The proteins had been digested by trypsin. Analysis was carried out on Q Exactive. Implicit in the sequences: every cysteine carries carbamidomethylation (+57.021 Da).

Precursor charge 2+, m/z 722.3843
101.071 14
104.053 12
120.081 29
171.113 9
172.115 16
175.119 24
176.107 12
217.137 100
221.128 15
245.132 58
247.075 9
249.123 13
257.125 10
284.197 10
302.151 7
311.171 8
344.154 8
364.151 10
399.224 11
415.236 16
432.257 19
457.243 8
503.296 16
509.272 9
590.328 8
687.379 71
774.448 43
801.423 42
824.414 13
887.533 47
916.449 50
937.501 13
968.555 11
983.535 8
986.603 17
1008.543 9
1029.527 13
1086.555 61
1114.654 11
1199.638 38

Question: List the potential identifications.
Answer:
- MILGLDNPSAGTVR (confidence 0.99)

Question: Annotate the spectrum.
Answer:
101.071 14 unknown
104.053 12 imm. M
120.081 29 unknown
171.113 9 internal LG
172.115 16 unknown
175.119 24 y1
176.107 12 unknown
217.137 100 a2
221.128 15 unknown
245.132 58 b2
247.075 9 unknown
249.123 13 unknown
257.125 10 unknown
284.197 10 internal ILG
302.151 7 unknown
311.171 8 unknown
344.154 8 unknown
364.151 10 unknown
399.224 11 internal LGLD
415.236 16 b4
432.257 19 y4
457.243 8 unknown
503.296 16 y5
509.272 9 unknown
590.328 8 y6
687.379 71 y7
774.448 43 unknown
801.423 42 y8
824.414 13 unknown
887.533 47 unknown
916.449 50 y9
937.501 13 unknown
968.555 11 unknown
983.535 8 unknown
986.603 17 unknown
1008.543 9 unknown
1029.527 13 y10
1086.555 61 y11
1114.654 11 unknown
1199.638 38 y12
Another precursor seems to contribute: FTDAALTDVSFQK (2+), giving b2 249.123, b3 364.151, y4 509.272, y7 824.414, y8 937.501, y9 1008.543